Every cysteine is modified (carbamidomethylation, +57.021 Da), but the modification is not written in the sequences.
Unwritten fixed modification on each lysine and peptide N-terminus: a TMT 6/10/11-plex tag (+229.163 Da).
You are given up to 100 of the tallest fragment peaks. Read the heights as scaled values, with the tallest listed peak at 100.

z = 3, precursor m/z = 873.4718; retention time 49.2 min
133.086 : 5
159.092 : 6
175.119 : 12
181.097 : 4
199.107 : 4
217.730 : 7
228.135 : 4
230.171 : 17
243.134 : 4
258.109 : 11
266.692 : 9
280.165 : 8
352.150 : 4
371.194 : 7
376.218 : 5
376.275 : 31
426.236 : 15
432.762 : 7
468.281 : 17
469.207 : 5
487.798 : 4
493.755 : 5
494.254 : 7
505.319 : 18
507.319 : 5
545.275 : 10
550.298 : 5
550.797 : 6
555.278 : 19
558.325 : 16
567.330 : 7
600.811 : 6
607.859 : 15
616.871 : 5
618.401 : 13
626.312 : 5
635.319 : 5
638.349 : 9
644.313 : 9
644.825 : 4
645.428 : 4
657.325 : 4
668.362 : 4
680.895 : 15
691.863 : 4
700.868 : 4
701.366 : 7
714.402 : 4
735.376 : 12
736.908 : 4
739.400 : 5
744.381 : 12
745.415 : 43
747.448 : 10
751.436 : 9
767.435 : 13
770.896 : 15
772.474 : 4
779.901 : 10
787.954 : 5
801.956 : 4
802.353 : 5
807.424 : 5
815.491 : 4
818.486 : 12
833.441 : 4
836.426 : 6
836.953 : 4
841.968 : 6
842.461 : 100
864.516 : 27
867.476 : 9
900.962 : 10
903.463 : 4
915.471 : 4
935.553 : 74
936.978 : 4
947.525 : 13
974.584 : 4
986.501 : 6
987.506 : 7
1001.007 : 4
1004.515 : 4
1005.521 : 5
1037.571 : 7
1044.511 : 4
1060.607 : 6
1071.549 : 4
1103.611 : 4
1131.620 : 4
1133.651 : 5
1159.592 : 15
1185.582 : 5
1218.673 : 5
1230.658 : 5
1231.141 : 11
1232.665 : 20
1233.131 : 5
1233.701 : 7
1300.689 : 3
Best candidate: RAEDQELESLSAIEAELEK [99%]
Formula: C106[13C]8H190N26[15N]2O41
Calculated mass: 2617.3852 Da
Share of listed intensity explained: 25%
Bonds covered: 13 of 18
Species: Rattus norvegicus
Precursor neutral mass: 2617.394 Da
Order taken from the database: R1-D4, Q5-L7
Assignments: whole tag = 230.171, QEL internal = 371.194, y1 = 376.275, y2 = 505.319, b8^2 = 600.811, y3 = 618.401, b9-H2O^2 = 635.319, b9^2 = 644.313, b10-H2O^2 = 691.863, b10^2 = 700.868, b4 = 701.366, b11-H2O^2 = 735.376, b11^2 = 744.381, y4 = 747.448, b12-H2O^2 = 770.896, b12^2 = 779.901, y5 = 818.486, b13^2 = 836.426, precursor-H2O^3 = 867.476, b14^2 = 900.962, y6 = 947.525, b16^2 = 1001.007, y7 = 1060.607, b7 = 1071.549, y9 = 1218.673

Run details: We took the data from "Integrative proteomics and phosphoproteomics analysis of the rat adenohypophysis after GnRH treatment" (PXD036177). Sample from Rattus norvegicus. Recorded for this sample: material: adenohypophysis; multiplexed conditions: negative control and GnRH (gonadorelin) treated. Proteins were cut into peptides with trypsin. Instrument: Q Exactive HF (fragmentation by HCD).